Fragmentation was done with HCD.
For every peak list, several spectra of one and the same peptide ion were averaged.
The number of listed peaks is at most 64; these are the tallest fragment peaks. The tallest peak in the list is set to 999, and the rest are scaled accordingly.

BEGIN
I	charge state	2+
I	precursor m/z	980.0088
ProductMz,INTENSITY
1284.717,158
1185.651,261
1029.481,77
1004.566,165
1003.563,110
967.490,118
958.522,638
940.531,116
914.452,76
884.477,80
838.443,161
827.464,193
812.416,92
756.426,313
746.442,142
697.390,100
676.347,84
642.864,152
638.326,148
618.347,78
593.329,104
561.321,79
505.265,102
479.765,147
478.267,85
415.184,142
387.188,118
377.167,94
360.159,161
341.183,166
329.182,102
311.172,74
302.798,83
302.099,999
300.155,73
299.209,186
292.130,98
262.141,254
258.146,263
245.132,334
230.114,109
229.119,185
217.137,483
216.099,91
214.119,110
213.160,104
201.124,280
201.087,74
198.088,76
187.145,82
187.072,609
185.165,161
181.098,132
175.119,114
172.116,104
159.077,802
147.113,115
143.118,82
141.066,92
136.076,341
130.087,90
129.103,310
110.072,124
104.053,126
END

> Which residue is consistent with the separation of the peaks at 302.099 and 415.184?
Taking the difference yields 113.085, in agreement with leucine or isoleucine (L/I), residue mass 113.084.

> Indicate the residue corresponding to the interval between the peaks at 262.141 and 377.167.
A difference of 115.026 is observed; it matches aspartate (D), residue mass 115.027.

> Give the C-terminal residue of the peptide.
Lysine [K].

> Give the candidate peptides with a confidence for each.
DADIM[Oxidation]IVGGIPDKLKDDK
Confidence: firm

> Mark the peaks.
104.053 [Imm-M], 129.103 [y1-H2O], 130.087 [y1-NH3], 147.113 [y1], 159.077 [a2], 185.165 [int. IV-CO], 187.072 [b2], 201.124 [int. DI-CO], 213.160 [int. IV], 214.119 [int. VGG], 229.119 [int. DI], 262.141 [y2], 300.155 [int. ADI], 302.099 [b3], 341.183 [int. PDK], 377.167 [y3], 387.188 [a4], 415.184 [b4], 505.265 [y4], 593.329 [y11^2], 618.347 [y5], 642.864 [y12^2], 697.390 [int. PDKLKD], 746.442 [y6], 958.522 [y8], 1185.651 [y11], 1284.717 [y12]

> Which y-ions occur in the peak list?
y1, y2, y3, y4, y5, y6, y8, y11 and y12.

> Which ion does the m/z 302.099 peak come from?
The peak at m/z 302.099 comes from b3, that is, the first 3 residues (DAD), charge 1+.

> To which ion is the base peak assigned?
Peak at m/z 302.099, assigned b3: the first 3 residues (DAD), charge 1+.

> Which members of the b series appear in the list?
b2, b3 and b4.